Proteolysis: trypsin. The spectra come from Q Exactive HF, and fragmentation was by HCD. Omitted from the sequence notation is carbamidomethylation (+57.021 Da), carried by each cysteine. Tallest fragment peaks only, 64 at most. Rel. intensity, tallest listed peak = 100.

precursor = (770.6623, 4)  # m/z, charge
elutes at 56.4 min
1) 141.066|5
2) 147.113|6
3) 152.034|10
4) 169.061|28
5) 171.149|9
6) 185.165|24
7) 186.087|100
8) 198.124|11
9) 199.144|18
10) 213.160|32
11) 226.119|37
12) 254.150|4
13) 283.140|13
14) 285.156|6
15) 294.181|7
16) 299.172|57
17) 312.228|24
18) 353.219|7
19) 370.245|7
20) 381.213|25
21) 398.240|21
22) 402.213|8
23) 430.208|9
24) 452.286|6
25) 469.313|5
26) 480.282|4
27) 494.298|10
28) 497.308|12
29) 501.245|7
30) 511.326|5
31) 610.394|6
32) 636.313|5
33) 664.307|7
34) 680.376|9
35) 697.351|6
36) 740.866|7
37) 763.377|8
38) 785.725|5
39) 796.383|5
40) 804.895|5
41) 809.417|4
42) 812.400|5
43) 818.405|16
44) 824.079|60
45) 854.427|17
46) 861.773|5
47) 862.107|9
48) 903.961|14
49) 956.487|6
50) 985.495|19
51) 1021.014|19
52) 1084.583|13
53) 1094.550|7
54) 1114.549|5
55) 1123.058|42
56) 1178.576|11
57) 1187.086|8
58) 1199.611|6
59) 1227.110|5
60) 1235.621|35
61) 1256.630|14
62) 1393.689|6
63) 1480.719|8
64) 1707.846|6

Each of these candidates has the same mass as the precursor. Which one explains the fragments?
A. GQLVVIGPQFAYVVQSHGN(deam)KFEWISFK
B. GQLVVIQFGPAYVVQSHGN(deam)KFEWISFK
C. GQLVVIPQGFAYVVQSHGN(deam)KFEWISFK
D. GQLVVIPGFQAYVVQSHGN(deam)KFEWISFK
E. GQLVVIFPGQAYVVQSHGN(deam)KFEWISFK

Option C, GQLVVIPQGFAYVVQSHGN(deam)KFEWISFK. Matches (b and y ions) = 29 for A, 28 for B, 31 for C, 29 for D and 28 for E.

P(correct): 99%
Annotation: {"y1": 147.113, "b2-NH3": 169.061, "internal VV-CO": 171.149, "internal LV-CO": 185.165, "b2": 186.087, "internal PQ-CO": 198.124, "internal VV": 199.144, "internal LV": 213.160, "internal PQ": 226.119, "internal PQG": 283.140, "y2": 294.181, "b3": 299.172, "internal LVV": 312.228, "a4": 370.245, "y3": 381.213, "b4": 398.240, "internal PQGF": 430.208, "a5": 469.313, "b5-NH3": 480.282, "y4": 494.298, "b5": 497.308, "internal PQGFA": 501.245, "b6": 610.394, "internal PQGFAY": 664.307, "y5": 680.376, "y11^2": 697.351, "y12^2": 740.866, "y13-NH3^2": 796.383, "y13^2": 804.895, "y6": 809.417, "y21^3": 824.079, "y14^2": 854.427, "y22^3": 861.773, "y22^3 M+1": 862.107, "y15^2": 903.961, "y7": 956.487, "y16^2": 985.495, "y17^2": 1021.014, "y8": 1084.583, "y18^2": 1094.550, "y19-NH3^2": 1114.549, "y19^2": 1123.058, "y20-NH3^2": 1178.576, "y20^2": 1187.086, "y9": 1199.611, "y21-NH3^2": 1227.110, "y21^2": 1235.621, "y10": 1256.630, "y11": 1393.689, "y12": 1480.719, "y14": 1707.846}